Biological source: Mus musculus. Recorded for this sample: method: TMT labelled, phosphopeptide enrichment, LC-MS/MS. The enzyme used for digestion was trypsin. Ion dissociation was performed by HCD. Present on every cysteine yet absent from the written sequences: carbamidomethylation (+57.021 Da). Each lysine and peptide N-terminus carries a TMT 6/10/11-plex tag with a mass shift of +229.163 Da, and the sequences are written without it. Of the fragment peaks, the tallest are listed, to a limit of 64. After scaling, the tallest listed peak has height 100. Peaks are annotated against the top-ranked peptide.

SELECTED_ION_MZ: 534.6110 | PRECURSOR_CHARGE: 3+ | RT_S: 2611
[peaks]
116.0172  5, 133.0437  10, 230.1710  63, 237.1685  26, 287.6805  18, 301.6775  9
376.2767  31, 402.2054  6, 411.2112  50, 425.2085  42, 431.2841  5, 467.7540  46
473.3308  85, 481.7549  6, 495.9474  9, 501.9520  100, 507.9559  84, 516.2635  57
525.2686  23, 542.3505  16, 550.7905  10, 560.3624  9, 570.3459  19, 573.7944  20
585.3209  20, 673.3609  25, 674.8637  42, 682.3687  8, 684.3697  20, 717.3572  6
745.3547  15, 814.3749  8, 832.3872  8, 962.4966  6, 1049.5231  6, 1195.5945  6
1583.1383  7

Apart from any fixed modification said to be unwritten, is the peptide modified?
Yes; phosphorylation on S7.

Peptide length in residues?
Residue count: 9.

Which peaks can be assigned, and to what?
p-H3PO4^3+ (501.9520), y2 (473.3308), cleaved tag (230.1710), b7-H3PO4^2+ (516.2635), b5^2+ (425.2085), y1 (376.2767), y2^2+ (237.1685), b3-NH3 (585.3209), y3-H3PO4 (542.3505), b4-NH3 (745.3547), immonium C(cam) (133.0437), b3^2+ (301.6775), b5-NH3 (832.3872), b6 (962.4966), b6^2+ (481.7549)

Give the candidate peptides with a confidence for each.
SRECSLS(ph)PK 99%

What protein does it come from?
Dematin (Dmtn, Q9WV69), residues 81 to 89.